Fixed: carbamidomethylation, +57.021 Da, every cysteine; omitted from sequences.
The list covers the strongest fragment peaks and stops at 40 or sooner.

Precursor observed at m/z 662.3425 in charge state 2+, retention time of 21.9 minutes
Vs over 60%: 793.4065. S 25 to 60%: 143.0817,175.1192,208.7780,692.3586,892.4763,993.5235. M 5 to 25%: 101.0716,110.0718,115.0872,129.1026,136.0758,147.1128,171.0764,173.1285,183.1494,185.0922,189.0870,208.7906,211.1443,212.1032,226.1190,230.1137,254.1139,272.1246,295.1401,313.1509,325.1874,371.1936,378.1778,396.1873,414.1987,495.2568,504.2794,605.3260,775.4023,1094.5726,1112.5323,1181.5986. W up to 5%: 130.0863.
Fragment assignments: {"y1": 175.12, "y4": 504.28, "y5": 605.33, "y6": 692.36, "y7": 793.41, "y8": 892.48, "y9": 993.52, "y10": 1094.57, "y11": 1181.60, "b2": 143.08, "b3": 230.11, "y7-18": 775.40, "b3-18": 212.10, "b4-18": 313.15, "b5-18": 414.20, "a2": 115.09, "int ST-18": 171.08, "int ST": 189.09}
Proposed sequence: AASTTVTSTTVER
Chance of being right: 0.99
Monoisotopic mass: 1322.6678 Da
Bonds covered: 9 of 12
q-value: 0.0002
Order not shown by the fragments: T10-E12

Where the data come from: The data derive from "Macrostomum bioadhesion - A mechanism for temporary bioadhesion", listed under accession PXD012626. Sample organism: Macrostomum lignano. Recorded for this sample: strain: DV1; material: tail tissue; extract: deglycosylated. The proteins had been digested by trypsin. Instrument: Q Exactive (fragmentation by HCD).